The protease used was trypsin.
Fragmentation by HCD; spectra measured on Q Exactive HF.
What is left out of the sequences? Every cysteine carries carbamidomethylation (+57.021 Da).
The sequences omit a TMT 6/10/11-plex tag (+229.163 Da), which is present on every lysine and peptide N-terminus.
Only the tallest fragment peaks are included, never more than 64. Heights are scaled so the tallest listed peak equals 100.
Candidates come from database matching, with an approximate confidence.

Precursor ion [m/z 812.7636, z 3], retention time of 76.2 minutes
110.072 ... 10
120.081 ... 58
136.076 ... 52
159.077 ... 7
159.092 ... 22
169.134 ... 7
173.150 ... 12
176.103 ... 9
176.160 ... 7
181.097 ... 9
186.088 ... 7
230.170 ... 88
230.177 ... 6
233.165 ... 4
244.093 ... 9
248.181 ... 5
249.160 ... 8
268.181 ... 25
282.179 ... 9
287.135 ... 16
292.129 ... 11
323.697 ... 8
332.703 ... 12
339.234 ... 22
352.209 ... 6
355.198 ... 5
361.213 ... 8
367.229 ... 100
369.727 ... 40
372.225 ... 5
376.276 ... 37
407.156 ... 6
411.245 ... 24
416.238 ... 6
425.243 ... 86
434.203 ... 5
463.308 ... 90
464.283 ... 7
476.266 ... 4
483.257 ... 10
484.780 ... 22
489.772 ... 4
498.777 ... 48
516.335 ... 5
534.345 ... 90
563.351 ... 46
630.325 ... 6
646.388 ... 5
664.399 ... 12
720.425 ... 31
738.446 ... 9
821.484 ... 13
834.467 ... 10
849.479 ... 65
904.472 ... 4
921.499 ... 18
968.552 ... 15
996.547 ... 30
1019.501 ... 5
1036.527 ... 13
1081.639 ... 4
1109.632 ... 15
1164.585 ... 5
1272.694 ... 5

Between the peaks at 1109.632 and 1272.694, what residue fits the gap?
The distance between the peaks is 163.062, which fits the residue mass of tyrosine (Y), 163.063.

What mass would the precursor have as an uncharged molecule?
2435.269 Da, from (m/z − 1.00728) × 3.

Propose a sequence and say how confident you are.
HPVTGQFLYQDSNWASK (very strong, 99%)

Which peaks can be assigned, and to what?
376.276 y1
463.308 y2
534.345 y3
720.425 y4
834.467 y5
921.499 y6
1036.527 y7
1164.585 y8
367.229 b1
464.283 b2
563.351 b3
282.179 b3^2+
664.399 b4
332.703 b4^2+
361.213 b5^2+
849.479 b6
425.243 b6^2+
996.547 b7
498.777 b7^2+
1109.632 b8
1272.694 b9
516.335 y3-H2O
904.472 y6-NH3
1019.501 y7-NH3
646.388 b4-H2O
323.697 b4-H2O^2+
352.209 b5-H2O^2+
416.238 b6-H2O^2+
489.772 b7-H2O^2+
339.234 a1
821.484 a6
968.552 a7
1081.639 a8
159.077 internal TG
186.088 internal GQ
244.093 internal QD
287.135 internal TGQ
292.129 internal YQ
355.198 internal PVTG
407.156 internal YQD
434.203 internal TGQF
483.257 internal PVTGQ
630.325 internal PVTGQF
110.072 H immonium
120.081 F immonium
136.076 Y immonium
159.092 W immonium
230.170 tag ion

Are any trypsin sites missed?
No missed sites.

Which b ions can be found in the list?
b1, b2, b3, b4, b5, b6, b7, b8 and b9.